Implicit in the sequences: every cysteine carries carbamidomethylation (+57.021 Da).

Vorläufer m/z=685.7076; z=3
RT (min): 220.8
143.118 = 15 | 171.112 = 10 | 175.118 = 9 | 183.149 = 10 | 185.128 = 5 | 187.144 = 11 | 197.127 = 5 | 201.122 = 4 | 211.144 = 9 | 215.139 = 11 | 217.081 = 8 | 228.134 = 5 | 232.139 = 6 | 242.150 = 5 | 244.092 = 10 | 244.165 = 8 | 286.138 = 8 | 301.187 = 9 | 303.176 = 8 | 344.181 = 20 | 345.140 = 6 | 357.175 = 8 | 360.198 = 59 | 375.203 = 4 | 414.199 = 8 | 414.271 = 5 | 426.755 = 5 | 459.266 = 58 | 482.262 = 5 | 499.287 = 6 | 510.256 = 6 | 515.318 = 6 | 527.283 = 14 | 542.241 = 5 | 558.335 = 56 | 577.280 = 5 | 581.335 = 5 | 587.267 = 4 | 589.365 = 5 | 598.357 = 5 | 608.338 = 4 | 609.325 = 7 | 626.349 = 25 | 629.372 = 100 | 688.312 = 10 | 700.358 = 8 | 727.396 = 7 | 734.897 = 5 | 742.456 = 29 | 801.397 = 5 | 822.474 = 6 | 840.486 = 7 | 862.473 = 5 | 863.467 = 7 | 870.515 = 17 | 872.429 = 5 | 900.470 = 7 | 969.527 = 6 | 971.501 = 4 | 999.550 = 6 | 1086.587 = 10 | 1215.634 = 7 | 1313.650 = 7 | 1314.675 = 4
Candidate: GLDQLVTLESEQIAVVGAGR, probability 0.99
Mods: none; Precursor error: +0.1 ppm; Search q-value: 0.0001; Neutral mass: 2054.101 Da
Annotated peaks:
143.118 = 15 [a2] | 171.112 = 10 [b2] | 175.118 = 9 [y1] | 183.149 = 10 [unassigned] | 185.128 = 5 [int. IA] | 187.144 = 11 [int. TL-CO] | 197.127 = 5 [int. TL-H2O] | 201.122 = 4 [int. VT] | 211.144 = 9 [unassigned] | 215.139 = 11 [int. TL] | 217.081 = 8 [int. ES] | 228.134 = 5 [int. VGA] | 232.139 = 6 [y2] | 242.150 = 5 [int. QL] | 244.092 = 10 [int. DQ] | 244.165 = 8 [unassigned] | 286.138 = 8 [b3] | 301.187 = 9 [unassigned] | 303.176 = 8 [y3] | 344.181 = 20 [int. TLE] | 345.140 = 6 [int. SEQ] | 357.175 = 8 [int. LDQ] | 360.198 = 59 [y4] | 375.203 = 4 [unassigned] | 414.199 = 8 [b4] | 414.271 = 5 [unassigned] | 426.755 = 5 [unassigned] | 459.266 = 58 [y5] | 482.262 = 5 [unassigned] | 499.287 = 6 [a5] | 510.256 = 6 [b5-NH3] | 515.318 = 6 [unassigned] | 527.283 = 14 [b5] | 542.241 = 5 [unassigned] | 558.335 = 56 [y6] | 577.280 = 5 [unassigned] | 581.335 = 5 [unassigned] | 587.267 = 4 [unassigned] | 589.365 = 5 [unassigned] | 598.357 = 5 [a6] | 608.338 = 4 [b6-H2O] | 609.325 = 7 [b6-NH3] | 626.349 = 25 [b6] | 629.372 = 100 [y7] | 688.312 = 10 [unassigned] | 700.358 = 8 [unassigned] | 727.396 = 7 [b7] | 734.897 = 5 [unassigned] | 742.456 = 29 [y8] | 801.397 = 5 [unassigned] | 822.474 = 6 [b8-H2O] | 840.486 = 7 [b8] | 862.473 = 5 [unassigned] | 863.467 = 7 [unassigned] | 870.515 = 17 [y9] | 872.429 = 5 [unassigned] | 900.470 = 7 [unassigned] | 969.527 = 6 [b9] | 971.501 = 4 [unassigned] | 999.550 = 6 [y10] | 1086.587 = 10 [y11] | 1215.634 = 7 [y12] | 1313.650 = 7 [b12] | 1314.675 = 4 [unassigned]

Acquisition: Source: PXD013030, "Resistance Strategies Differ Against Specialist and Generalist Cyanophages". Conditions of this sample: organism: Synechococcus; treatment: uninfected. Digestion enzyme: trypsin. Setup: Q Exactive, HCD.